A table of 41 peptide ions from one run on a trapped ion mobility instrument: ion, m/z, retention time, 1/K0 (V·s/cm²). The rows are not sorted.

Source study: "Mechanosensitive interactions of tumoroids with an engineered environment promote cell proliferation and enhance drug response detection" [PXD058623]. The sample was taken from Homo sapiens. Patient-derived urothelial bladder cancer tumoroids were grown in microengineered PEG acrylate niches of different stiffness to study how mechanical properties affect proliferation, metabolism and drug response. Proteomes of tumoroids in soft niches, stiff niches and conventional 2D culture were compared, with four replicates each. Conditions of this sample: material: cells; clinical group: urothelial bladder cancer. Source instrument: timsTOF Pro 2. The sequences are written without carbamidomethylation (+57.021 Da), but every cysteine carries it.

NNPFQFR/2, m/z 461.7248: 24.3 min, 1/K0 0.768
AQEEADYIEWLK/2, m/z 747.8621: 35.1 min, 1/K0 0.979
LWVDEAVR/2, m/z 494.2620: 26.0 min, 1/K0 0.805
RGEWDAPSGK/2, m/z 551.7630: 8.5 min, 1/K0 0.829
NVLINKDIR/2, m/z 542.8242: 14.4 min, 1/K0 0.857
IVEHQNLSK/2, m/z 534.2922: 6.4 min, 1/K0 0.832
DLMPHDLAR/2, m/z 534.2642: 20.2 min, 1/K0 0.835
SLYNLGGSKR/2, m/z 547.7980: 13.6 min, 1/K0 0.836
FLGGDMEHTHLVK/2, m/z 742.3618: 19.1 min, 1/K0 1.002
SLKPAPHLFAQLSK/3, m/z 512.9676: 22.3 min, 1/K0 0.812
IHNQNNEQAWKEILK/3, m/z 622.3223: 22.3 min, 1/K0 0.861
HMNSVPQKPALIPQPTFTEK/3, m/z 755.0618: 24.2 min, 1/K0 0.890
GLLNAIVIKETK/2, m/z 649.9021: 30.3 min, 1/K0 0.964
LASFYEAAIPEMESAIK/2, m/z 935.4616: 39.1 min, 1/K0 1.096
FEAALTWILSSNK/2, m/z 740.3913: 41.2 min, 1/K0 0.980
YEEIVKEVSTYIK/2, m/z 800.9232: 32.0 min, 1/K0 1.050
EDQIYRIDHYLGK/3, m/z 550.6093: 25.4 min, 1/K0 0.776
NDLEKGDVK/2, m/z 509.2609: 6.7 min, 1/K0 0.781
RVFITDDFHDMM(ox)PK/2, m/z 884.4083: 24.2 min, 1/K0 1.084
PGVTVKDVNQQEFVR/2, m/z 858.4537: 19.7 min, 1/K0 1.075
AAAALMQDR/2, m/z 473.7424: 12.7 min, 1/K0 0.792
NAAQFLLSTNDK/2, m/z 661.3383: 27.9 min, 1/K0 0.926
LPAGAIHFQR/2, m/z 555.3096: 18.5 min, 1/K0 0.875
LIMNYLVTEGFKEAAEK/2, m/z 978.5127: 36.5 min, 1/K0 1.203
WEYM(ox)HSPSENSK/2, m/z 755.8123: 10.3 min, 1/K0 0.952
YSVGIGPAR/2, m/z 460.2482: 17.4 min, 1/K0 0.764
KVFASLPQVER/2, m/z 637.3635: 21.5 min, 1/K0 0.923
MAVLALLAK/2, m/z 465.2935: 37.0 min, 1/K0 0.774
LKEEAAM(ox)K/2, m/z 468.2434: 4.7 min, 1/K0 0.760
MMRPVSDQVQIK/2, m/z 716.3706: 16.6 min, 1/K0 0.971
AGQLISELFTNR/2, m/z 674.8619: 37.1 min, 1/K0 0.940
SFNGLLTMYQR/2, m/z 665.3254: 34.1 min, 1/K0 0.929
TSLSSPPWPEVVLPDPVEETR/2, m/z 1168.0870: 40.7 min, 1/K0 1.210
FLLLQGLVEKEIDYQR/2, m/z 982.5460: 40.5 min, 1/K0 1.213
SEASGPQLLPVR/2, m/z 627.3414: 25.5 min, 1/K0 0.886
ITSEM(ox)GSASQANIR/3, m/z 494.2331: 23.2 min, 1/K0 0.772
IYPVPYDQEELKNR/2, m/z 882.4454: 21.8 min, 1/K0 1.099
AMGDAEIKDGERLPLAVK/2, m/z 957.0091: 23.7 min, 1/K0 1.159
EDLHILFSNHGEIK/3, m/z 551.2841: 27.1 min, 1/K0 0.803
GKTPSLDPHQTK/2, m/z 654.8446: 7.3 min, 1/K0 0.910
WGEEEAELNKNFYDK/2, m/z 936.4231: 24.7 min, 1/K0 1.096